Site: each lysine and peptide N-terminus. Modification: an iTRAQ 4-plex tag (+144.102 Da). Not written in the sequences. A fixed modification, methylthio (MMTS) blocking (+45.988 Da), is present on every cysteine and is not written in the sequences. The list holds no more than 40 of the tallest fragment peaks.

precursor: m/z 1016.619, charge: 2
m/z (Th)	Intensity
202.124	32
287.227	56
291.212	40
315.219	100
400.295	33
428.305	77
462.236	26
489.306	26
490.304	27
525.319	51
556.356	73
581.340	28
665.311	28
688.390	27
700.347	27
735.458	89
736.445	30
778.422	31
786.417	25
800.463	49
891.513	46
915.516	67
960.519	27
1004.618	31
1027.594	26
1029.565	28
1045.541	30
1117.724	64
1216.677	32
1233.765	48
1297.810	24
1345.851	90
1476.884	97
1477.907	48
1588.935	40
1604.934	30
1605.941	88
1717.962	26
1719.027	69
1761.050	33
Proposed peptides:
* GIIQMLDLLRPIYAK	0.99
Modified residues: only the fixed ones; Elemental formula: C89[13C]6H162N22[15N]2O22S; Calculated monoisotopic mass: 2031.2158 Da; Share of listed intensity explained: 49%; Bond coverage: 9 of 14; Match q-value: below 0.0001; Protein match: S-adenosylmethionine synthase (metK, B5EN11); Location: 343-357; Order not shown by the fragments: G1-I2, L6-D7, L9-R10, P11-I12, Y13-A14
Peaks accounted for: 287.23 -> a(2), 291.21 -> y(1), 315.22 -> b(2), 428.31 -> b(3), 525.32 -> y(3), 556.36 -> b(4), 735.46 -> y(5), 915.52 -> b(7), 1004.62 -> y(7), 1117.72 -> y(8), 1297.81 -> b(10), 1345.85 -> y(10), 1476.88 -> y(11), 1604.93 -> y(12)

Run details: Sample source (organism): Acidithiobacillus ferrooxidans ATCC 53993. Sample details: strain: ATCC 53993; material: cells; itraq mix: control (114), adapted to 100 mM CdSO4 (115), 60 min shock in 75 mM CdSO4 (116). enzyme=trypsin. Which instrument? TripleTOF 5600.